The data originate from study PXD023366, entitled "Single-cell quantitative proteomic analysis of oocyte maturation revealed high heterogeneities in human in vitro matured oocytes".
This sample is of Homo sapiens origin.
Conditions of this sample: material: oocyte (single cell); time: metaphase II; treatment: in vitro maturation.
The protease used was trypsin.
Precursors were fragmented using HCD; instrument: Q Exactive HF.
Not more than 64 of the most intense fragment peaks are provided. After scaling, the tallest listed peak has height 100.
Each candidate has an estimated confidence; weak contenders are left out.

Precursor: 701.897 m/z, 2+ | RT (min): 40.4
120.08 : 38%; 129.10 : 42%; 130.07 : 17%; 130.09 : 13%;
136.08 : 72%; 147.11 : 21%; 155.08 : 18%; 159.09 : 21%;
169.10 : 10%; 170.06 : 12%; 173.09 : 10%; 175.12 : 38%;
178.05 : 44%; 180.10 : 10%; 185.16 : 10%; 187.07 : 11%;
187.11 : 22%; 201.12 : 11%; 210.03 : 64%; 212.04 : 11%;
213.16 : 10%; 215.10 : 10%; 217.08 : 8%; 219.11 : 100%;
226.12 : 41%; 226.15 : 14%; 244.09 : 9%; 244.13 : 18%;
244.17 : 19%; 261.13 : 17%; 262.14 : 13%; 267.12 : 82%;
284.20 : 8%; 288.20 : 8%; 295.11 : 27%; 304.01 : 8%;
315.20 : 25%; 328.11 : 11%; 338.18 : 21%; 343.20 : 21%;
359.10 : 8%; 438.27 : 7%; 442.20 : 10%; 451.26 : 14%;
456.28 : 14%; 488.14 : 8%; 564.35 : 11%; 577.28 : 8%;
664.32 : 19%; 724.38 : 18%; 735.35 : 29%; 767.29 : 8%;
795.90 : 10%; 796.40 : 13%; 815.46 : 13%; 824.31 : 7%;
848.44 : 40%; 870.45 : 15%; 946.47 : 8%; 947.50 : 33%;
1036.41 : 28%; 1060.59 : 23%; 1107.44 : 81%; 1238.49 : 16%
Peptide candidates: {"ATAVLVIASTDVDK": "99%"}
Share of listed intensity explained: 29% | Backbone bonds with an ion: 10 of 13 | Source protein: Eukaryotic translation initiation factor 2A (EIF2A, Q9BY44) | Residues: 232-245 | Protein's organism: Homo sapiens
Fragment annotation: 147.11 [y1+], 262.14 [y2+], 577.28 [y5+], 664.32 [y6+], 735.35 [y7+], 848.44 [y8+], 947.50 [y9+], 1060.59 [y10+], 173.09 [b2+], 244.13 [b3+], 343.20 [b4+], 456.28 [b5+], 129.10 [y1-H2O+], 130.09 [y1-NH3+], 155.08 [b2-H2O+], 226.12 [b3-H2O+], 438.27 [b5-H2O+], 315.20 [a4+], 284.20 [AVL internal]